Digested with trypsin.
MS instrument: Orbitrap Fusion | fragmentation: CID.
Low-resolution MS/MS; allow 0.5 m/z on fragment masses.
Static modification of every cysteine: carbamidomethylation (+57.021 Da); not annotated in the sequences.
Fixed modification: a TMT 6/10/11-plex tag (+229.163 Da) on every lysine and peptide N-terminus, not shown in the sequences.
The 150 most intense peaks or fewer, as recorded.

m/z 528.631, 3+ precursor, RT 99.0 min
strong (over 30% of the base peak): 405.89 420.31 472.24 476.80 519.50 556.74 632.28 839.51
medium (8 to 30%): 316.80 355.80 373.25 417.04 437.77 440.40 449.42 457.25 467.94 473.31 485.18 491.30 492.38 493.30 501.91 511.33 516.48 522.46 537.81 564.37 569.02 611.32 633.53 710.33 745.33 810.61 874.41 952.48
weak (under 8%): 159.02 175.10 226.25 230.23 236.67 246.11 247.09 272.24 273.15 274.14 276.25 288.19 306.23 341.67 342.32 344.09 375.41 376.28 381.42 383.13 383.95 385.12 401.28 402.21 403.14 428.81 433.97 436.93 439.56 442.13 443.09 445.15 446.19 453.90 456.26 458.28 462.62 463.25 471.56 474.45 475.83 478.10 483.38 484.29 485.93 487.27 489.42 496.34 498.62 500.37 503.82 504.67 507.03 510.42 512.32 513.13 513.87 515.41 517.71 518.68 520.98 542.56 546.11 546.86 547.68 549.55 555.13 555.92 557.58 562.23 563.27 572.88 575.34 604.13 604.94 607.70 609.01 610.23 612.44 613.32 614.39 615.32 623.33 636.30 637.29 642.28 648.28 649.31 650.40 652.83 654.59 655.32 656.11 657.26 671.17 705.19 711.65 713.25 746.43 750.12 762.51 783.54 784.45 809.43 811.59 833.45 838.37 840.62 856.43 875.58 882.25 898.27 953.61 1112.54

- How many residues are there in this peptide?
  The peptide has 12 residues.

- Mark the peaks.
  y1 at 175.10; y4 at 472.24; y5 at 632.28; y5(2+) at 316.80; y6 at 745.33; y6(2+) at 373.25; y7 at 874.41; y7(2+) at 437.77; y8(2+) at 487.27; y10(2+) at 564.37; b1 at 344.09; b2 at 457.25; b4 at 611.32; b5 at 710.33; b5(2+) at 355.80; b6 at 839.51; b6(2+) at 420.31; b7 at 952.48; b7(2+) at 476.80; b8 at 1112.54; b8(2+) at 556.74; b7-H2O(2+) at 467.94; b2 isotope at 458.28; y4 isotope at 473.31; b4 isotope at 612.44; y6 isotope at 746.43; b6 isotope at 840.62; y7 isotope at 875.58; b7 isotope at 953.61

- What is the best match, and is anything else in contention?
  NIPGVELCPVTR - almost certain, 99%

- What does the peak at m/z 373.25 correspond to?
  The ion y6(2+) accounts for m/z 373.25: the last 6 residues (LCPVTR), charge 2+.